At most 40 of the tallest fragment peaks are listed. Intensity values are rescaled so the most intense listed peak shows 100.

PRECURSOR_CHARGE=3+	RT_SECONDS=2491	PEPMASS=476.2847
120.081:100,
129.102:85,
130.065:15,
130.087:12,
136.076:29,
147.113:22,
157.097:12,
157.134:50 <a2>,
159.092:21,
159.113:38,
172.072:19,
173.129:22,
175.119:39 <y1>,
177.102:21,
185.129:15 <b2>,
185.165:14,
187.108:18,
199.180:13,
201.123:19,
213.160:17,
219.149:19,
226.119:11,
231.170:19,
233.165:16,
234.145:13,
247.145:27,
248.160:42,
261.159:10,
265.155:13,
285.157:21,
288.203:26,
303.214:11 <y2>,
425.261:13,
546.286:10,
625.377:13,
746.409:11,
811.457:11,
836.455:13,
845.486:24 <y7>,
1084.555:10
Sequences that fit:
1) ALGNLLAQTIEKR | tentative
Observed mass: 1425.832 Da

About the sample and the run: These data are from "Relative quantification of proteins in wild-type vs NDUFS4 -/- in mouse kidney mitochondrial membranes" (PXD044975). The sample was prepared from Mus musculus. Sample details: material: kidney mitochondrial membranes; genotype: wild type; health: healthy; time: age 4-5 weeks. The digesting enzyme was trypsin. Instrument: Q Exactive HF; fragmentation: HCD.